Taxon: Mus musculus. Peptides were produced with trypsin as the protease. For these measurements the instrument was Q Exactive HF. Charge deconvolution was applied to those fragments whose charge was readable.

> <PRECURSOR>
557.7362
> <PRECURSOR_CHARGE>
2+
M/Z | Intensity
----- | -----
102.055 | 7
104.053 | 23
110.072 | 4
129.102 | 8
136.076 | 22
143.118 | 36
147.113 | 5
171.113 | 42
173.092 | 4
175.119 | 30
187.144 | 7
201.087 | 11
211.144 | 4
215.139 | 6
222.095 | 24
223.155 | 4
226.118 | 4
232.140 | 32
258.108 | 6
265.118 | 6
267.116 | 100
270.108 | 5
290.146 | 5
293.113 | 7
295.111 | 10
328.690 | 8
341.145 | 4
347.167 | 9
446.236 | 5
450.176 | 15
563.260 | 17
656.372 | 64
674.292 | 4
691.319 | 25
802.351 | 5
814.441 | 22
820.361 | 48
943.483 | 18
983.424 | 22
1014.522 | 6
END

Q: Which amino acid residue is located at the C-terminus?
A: Arginine (R)

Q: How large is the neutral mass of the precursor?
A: With 1.00728 as the proton mass, (m/z − 1.00728) × 2 = 1113.458 Da.

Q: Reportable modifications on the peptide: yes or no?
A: Yes. Reportable: carbamidomethylation on C6.

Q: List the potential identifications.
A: MYEQLC(+57.02)DR
Confidence: 0.99

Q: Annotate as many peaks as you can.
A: 175.119 y(1)+; 290.146 y(2)+; 450.176 y(3)+; 563.260 y(4)+; 691.319 y(5)+; 820.361 y(6)+; 983.424 y(7)+; 295.111 b(2)+; 674.292 y(5)-NH3+; 802.351 y(6)-H2O+; 267.116 a(2)+; 258.108 internal EQ; 265.118 internal YE-CO; 293.113 internal YE; 102.055 imm E; 104.053 imm M; 136.076 imm Y

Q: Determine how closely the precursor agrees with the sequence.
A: The error is -0.4 ppm relative to the theoretical m/z of 557.7364.